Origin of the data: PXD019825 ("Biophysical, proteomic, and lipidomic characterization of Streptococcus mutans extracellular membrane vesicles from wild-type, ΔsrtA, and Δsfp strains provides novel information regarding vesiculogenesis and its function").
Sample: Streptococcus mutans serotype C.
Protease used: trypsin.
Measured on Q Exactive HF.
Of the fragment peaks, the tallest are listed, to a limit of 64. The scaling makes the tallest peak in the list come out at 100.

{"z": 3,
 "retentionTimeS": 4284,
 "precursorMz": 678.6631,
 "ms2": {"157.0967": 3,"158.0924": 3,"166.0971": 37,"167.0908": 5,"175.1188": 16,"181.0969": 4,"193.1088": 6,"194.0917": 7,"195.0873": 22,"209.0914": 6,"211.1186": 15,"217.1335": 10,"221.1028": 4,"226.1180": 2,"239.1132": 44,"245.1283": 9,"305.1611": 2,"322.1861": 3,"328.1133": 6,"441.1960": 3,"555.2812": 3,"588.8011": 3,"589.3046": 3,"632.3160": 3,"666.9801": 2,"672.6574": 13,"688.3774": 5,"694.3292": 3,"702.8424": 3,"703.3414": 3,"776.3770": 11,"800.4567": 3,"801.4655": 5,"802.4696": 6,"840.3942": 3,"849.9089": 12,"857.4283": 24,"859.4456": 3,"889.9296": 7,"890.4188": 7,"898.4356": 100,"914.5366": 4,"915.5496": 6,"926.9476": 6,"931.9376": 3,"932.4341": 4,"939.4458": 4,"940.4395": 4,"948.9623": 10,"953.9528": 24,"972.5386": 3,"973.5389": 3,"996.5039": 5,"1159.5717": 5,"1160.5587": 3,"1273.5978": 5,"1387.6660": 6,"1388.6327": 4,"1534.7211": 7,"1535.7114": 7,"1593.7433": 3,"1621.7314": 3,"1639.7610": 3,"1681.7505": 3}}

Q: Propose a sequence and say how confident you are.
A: HTPFFNNYRPQFYFR
Confidence in the match: firm, 99%

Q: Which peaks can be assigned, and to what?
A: 898.4356 (y13++), 239.1132 (b2), 857.4283 (y6), 175.1188 (y1), 211.1186 (a2), 672.6574 (parent-H2O+++), 849.9089 (y12++), 776.3770 (y11++), 948.9623 (y14++), 217.1335 (int(PF-CO)), 245.1283 (int(PF)), 1535.7114 (y11-NH3 isotope), 889.9296 (y13-NH3++), 1534.7211 (y11-NH3), 996.5039 (y7-NH3), 1159.5717 (y8-NH3), 1273.5978 (y9-NH3), 940.4395 (y14-NH3++), 221.1028 (b2-H2O), 703.3414 (y10++ isotope), 632.3160 (y4), 589.3046 (y8++ isotope), 702.8424 (y10++), 158.0924 (y1-NH3), 322.1861 (y2), 588.8011 (y8++), 694.3292 (y10-NH3++), 226.1180 (int(PQ)), 305.1611 (y2-NH3)

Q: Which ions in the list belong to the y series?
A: y1, y2, y4, y6, y8, y10, y11, y12, y13 and y14.

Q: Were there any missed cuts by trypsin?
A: Missed sites: 0.